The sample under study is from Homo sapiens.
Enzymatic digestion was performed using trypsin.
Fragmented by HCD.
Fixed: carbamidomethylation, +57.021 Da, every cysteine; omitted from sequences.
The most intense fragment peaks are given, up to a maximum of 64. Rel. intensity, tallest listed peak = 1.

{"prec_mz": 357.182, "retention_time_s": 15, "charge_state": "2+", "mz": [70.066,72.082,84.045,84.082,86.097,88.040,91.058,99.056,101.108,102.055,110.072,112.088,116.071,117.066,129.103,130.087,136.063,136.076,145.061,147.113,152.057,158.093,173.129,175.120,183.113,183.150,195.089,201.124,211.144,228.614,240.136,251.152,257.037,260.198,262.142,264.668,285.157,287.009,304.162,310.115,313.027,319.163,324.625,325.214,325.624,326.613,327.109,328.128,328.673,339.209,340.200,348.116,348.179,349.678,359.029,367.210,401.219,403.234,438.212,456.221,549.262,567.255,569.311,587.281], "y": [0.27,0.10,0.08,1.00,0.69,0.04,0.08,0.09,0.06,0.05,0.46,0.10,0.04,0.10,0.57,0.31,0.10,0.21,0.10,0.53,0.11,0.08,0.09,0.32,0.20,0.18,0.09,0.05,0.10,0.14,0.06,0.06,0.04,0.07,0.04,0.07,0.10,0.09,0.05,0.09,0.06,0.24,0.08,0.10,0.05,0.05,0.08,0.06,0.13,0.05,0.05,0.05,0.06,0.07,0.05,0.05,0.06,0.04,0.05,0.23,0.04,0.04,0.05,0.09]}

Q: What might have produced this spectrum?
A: GSLHGDK
Confidence in the match: confident, 99%
Other contenders: none

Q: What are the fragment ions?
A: 147.113: y1, 262.142: y2, 319.163: y3, 456.221: y4, 228.614: y4++, 569.311: y5, 285.157: y5++, 328.673: y6++, 145.061: b2, 567.255: b6, 129.103: y1-H2O, 130.087: y1-NH3, 438.212: y4-H2O, 240.136: b3-H2O, 117.066: a2, 348.179: precursor-H2O++, 310.115: int HGD, 84.082: immonium K-NH3, 86.097: immonium L/I, 88.040: immonium D, 101.108: immonium K, 110.072: immonium H

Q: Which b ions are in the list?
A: b2 and b6.

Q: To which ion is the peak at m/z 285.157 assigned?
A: The ion at m/z 285.157 is y5++, corresponding to the last 5 residues (LHGDK), charge 2+.

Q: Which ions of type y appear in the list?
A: y1, y2, y3, y4, y5 and y6.

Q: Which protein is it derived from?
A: Pro-interleukin-16 (IL16, Q14005), residues 1253 to 1259.